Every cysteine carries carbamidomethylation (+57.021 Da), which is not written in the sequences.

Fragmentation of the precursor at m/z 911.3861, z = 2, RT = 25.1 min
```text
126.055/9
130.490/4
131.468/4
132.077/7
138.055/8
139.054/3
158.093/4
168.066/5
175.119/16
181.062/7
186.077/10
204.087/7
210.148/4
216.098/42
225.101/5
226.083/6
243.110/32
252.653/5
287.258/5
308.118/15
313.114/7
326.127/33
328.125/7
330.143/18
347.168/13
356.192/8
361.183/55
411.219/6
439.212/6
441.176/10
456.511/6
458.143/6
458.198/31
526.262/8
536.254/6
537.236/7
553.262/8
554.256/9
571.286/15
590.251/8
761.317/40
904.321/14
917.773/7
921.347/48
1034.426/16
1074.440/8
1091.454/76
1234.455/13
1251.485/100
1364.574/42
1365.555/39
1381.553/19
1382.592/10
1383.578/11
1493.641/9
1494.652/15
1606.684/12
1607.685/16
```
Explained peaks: 175.119 (y(1)), 361.183 (y(3)), 590.251 (y(5)), 761.317 (y(7)), 921.347 (y(8)), 1034.426 (y(9)), 1091.454 (y(10)), 1251.485 (y(11)), 1364.574 (y(12)), 1606.684 (y(14)), 216.098 (b(2)), 330.143 (b(3)), 458.198 (b(4)), 571.286 (b(5)), 158.093 (y(1)-17), 904.321 (y(8)-17), 1074.440 (y(10)-17), 1234.455 (y(11)-17), 313.114 (b(3)-17), 441.176 (b(4)-17), 554.256 (b(5)-17), 243.110 (int(QN)), 356.192 (int(NQL)), 1607.685 (y(14) 13C)
Best match: SQNQLCGLCGNNDGER
Estimated probability: 0.99
Modified residues: only the fixed ones; Explained intensity: 67%; Bond coverage: 11 of 15; Precursor neutral mass: 1820.758 Da; Peptide ends: one end was not made by the enzyme; Order taken from the database: S1-Q2, G10-N11, N12-D13, G14-E15

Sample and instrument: The peptides come from proteins digested with trypsin. The method of fragmentation was HCD.